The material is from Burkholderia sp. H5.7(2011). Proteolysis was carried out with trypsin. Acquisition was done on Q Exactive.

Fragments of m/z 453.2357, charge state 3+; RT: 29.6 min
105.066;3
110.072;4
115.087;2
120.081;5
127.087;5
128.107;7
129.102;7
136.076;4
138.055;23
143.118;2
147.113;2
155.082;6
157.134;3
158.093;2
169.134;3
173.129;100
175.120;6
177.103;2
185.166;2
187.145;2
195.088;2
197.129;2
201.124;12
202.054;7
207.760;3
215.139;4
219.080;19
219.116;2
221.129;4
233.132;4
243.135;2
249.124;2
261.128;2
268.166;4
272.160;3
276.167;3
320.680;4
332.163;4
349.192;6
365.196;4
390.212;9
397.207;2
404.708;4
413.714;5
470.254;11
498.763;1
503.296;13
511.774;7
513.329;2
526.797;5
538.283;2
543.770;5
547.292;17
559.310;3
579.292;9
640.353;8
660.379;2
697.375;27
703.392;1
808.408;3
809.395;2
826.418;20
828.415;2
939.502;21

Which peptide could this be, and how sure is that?
#1 SIAM(+15.99)LEGHLNTR (prob. 0.99)

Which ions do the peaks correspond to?
mz,ion
110.07,H immonium
158.09,y1-17
173.13,a2
175.12,y1
195.09,internal-GH
201.12,b2
215.14,internal-LE-28
219.08,internal-AM(+15.99)
233.13,internal-M(+15.99)L-28
243.14,internal-LE
261.13,internal-M(+15.99)L
272.16,b3
276.17,y2
320.68,y5^2+
332.16,internal-IAM(+15.99)
349.19,y6^2+
365.20,internal-HLN
390.21,y3
404.71,y7-18^2+
413.71,y7^2+
470.25,y8^2+
503.30,y4
511.77,y9-64^2+
543.77,y9^2+
547.29,y10-64^2+
579.29,y10^2+
640.35,y5
697.38,y6
808.41,y7-18
809.40,y7-17
826.42,y7
939.50,y8

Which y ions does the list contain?
y1, y2, y3, y4, y5, y6, y7, y8, y9 and y10.

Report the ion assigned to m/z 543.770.
Peak at m/z 543.770, assigned y9^2+: the last 9 residues (MLEGHLNTR), charge 2+.

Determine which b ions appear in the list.
b2 and b3.

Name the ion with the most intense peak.
m/z 173.129 corresponds to a2, i.e. the first 2 residues (SI), charge 1+, minus CO.